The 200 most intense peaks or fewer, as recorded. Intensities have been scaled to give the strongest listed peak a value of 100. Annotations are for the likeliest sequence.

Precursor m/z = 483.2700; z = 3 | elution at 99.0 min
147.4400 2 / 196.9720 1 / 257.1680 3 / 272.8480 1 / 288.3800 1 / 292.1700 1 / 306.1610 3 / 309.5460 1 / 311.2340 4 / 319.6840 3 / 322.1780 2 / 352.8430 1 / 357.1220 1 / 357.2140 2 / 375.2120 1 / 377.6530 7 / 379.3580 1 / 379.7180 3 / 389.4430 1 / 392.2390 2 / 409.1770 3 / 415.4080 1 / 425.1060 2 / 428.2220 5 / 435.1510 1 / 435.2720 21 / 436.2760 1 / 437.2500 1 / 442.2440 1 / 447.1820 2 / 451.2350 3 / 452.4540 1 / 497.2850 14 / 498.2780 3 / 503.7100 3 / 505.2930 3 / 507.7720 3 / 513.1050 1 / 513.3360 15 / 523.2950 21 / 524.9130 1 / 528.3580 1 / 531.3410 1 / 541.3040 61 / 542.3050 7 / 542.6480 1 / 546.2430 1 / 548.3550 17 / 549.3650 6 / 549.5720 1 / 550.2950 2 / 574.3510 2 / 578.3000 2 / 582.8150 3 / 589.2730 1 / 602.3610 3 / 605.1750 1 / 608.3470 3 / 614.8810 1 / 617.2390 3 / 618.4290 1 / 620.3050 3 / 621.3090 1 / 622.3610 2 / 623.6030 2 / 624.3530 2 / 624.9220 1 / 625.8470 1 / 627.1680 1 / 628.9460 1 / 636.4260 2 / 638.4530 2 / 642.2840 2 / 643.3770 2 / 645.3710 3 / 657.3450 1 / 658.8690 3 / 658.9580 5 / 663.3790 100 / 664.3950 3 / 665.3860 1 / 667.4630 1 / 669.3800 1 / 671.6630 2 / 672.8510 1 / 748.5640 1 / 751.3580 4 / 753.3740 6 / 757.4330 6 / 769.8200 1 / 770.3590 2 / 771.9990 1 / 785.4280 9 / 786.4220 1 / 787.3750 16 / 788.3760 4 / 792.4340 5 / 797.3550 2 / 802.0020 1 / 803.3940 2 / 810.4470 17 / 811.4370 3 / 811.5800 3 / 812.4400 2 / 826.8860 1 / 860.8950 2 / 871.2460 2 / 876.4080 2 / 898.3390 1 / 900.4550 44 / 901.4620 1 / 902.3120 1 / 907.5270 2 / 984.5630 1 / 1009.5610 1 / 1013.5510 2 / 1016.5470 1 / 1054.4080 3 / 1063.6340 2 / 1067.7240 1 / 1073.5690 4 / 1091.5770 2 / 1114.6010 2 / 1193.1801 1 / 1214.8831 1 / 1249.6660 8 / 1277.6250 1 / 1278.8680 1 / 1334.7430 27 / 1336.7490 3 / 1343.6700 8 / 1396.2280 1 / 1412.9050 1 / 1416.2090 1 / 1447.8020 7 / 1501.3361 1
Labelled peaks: 435.2720 [y3]; 548.3550 [y4]; 663.3790 [y5]; 810.4470 [y6]; 1091.5770 [y9]; 624.3530 [y10²⁺]; 1334.7430 [y11]; 541.3040 [b5]; 319.6840 [b6²⁺]; 785.4280 [b7]; 900.4550 [b8]; 1013.5510 [b9]; 645.3710 [y5-H2O]; 792.4340 [y6-H2O]; 1073.5690 [y9-H2O]; 658.8690 [y11-H2O²⁺]; 437.2500 [b4-NH3]; 523.2950 [b5-H2O]; 498.2780 [b9-H2O²⁺]; 757.4330 [a7]; 1447.8020 [precursor]; 428.2220 [internal-SRPS]; 620.3050 [internal-PFDLF]; 436.2760 [y3 M+1]; 542.3050 [b5 M+1]; 621.3090 [internal-PFDLF M+1]; 901.4620 [b8 M+1]
Sequence: LSRPSPFDLFIR
Assignment confidence: 99%
Alternative assignments: none found
Molecular formula: C68H106N18O17; Calculated monoisotopic mass: 1446.7983 Da; Precursor mass error: -7.0 ppm; Matched intensity: 62%; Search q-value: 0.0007

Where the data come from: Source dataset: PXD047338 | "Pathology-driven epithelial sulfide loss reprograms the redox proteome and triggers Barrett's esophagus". The sample comes from Homo sapiens. The digestion used trypsin. Which instrument? timsTOF Pro 2.